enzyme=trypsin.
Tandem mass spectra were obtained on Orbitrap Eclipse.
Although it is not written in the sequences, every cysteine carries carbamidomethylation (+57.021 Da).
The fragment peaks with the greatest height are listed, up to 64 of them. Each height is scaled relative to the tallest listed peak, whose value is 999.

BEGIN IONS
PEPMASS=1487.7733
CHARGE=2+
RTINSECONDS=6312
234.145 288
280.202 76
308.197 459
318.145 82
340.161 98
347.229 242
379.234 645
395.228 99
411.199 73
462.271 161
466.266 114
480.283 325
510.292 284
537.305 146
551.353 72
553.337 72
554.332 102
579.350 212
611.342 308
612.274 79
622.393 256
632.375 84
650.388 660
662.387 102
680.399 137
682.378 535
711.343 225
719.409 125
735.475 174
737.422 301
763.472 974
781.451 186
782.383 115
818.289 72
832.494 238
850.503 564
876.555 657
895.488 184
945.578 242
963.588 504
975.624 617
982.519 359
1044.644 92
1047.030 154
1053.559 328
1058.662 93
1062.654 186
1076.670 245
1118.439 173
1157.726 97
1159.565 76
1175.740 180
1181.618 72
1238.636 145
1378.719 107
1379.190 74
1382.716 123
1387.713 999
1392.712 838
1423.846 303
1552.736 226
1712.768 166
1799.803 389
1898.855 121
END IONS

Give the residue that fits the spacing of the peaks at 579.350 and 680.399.
Gap: 101.049 | Match: threonine (T) | Residue mass: 101.048

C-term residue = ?
Lysine [K].

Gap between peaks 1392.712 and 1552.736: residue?
With a residue mass of 160.031, cysteine (C) with carbamidomethylation matches the gap of 160.024.

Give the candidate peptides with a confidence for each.
#1 LSPPLATGLILVSCCPGGQASNVATYISK (prob. 99%)

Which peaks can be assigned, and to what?
234.145: y2 | 347.229: y3 | 510.292: y4 | 611.342: y5 | 682.378: y6 | 781.451: y7 | 895.488: y8 | 982.519: y9 | 1053.559: y10 | 1181.618: y11 | 1238.636: y12 | 1392.712: y14 | 1552.736: y15 | 1712.768: y16 | 1799.803: y17 | 1387.713: y27²⁺ | 395.228: b4 | 579.350: b6 | 680.399: b7 | 737.422: b8 | 850.503: b9 | 963.588: b10 | 1076.670: b11 | 1175.740: b12 | 1378.719: y27-H2O²⁺ | 1379.190: y27-NH3²⁺ | 662.387: b7-H2O | 719.409: b8-H2O | 832.494: b9-H2O | 945.578: b10-H2O | 1058.662: b11-H2O | 1157.726: b12-H2O | 551.353: a6 | 308.197: PPL internal | 340.161: PGGQ internal | 379.234: PPLA internal | 411.199: PGGQA internal | 480.283: PPLAT internal | 537.305: PPLATG internal | 553.337: PLATGL internal